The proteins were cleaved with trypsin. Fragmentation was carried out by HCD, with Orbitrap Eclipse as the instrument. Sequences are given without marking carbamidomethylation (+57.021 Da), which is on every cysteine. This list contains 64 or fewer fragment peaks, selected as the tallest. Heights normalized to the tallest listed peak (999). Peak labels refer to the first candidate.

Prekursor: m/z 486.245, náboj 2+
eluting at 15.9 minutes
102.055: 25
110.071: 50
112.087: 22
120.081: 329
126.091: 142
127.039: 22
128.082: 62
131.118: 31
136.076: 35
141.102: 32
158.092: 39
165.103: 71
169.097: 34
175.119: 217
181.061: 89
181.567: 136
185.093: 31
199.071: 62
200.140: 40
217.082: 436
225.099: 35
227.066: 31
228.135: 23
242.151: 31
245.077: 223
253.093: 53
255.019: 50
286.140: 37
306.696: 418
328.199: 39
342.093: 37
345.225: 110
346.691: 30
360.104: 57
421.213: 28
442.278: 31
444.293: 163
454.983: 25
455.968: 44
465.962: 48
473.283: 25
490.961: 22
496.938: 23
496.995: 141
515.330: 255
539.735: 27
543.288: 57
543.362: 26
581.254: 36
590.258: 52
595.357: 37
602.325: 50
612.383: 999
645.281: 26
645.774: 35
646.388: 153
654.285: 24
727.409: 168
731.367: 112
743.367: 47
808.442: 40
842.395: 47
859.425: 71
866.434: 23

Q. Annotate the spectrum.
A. 175.119 -> y_1+ +R, 345.225 -> y_2+ +K[Acetyl], 444.293 -> y_3+ +V, 515.330 -> y_4+ +A, 612.383 -> y_5+ +P, 306.696 -> y_5++, 727.409 -> y_6+ +D, 245.077 -> b_2+ +DE, 360.104 -> b_3+ +D, 158.092 -> y_1-NH3+, 328.199 -> y_2-NH3+, 595.357 -> y_5-NH3+, 227.066 -> b_2-H2O+, 342.093 -> b_3-H2O+, 217.082 -> a_2+, 141.102 -> int PA-CO, 169.097 -> int PA, 102.055 -> imm(E), 112.087 -> imm(R-NH3), 126.091 -> imm(K(ac)-NH3)

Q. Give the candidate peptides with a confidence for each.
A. DEDPAVK[Acetyl]R (confident, 99%)